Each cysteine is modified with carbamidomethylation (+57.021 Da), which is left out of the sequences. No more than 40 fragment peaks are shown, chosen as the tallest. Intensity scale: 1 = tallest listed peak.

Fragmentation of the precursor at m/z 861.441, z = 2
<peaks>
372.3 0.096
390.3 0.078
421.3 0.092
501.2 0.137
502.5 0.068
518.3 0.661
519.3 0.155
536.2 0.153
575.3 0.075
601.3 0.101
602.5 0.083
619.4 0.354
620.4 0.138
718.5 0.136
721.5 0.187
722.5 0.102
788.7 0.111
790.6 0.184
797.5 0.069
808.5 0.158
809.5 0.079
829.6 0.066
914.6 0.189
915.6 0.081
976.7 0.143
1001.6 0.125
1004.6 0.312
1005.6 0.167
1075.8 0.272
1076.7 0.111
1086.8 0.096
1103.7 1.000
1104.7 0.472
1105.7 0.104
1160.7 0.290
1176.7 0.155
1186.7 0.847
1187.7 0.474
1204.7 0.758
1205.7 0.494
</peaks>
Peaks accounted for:
421.3 y3 +CNK
518.3 y4 +P
619.4 y5 +T
718.5 y6 +V
914.6 y8 +PV
1001.6 y9 +S
1186.7 y11 +GQ
536.2 b4
721.5 b6 +GQ
808.5 b7 +S
1004.6 b9 +PV
1103.7 b10 +V
1204.7 b11 +T
788.7 b14++ +PCN
601.3 y5-H2O
575.3 b5-H2O
790.6 b7-H2O
1176.7 a11
501.2 y4-NH3 or y9++
620.4 y5 13C
722.5 b6 13C
809.5 b7 13C
915.6 y8 13C
1005.6 b9 13C
1104.7 b10 13C
1187.7 y11 13C
1205.7 b11 13C
Top candidate: RELHGQSPVVTPCNK - very high, 99%
Modifications: only the fixed ones
Molecular formula: C72H120N24O23S
Matched intensity: 83%
Cleavages seen: 8 of 14
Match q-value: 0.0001
Source protein: Cleavage and polyadenylation specificity factor subunit 6 (Cpsf6, Q6NVF9)
Protein positions: 147-161
Organism: Mus musculus
Precursor neutral mass: 1720.867 Da
Order not shown by the fragments: R1-H4, G5-Q6, P8-V9, C13-N14

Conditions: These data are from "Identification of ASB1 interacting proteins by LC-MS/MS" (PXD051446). The material is from Mus musculus. Recorded for this sample: material: testis; treatment: anti-ASB1 immunoprecipitation; extract: immunoprecipitate, in-gel tryptic digest. The proteins were cleaved with trypsin. The measurements were made on LTQ Orbitrap Velos. Fragment masses are of low resolution, good to about 0.5 m/z.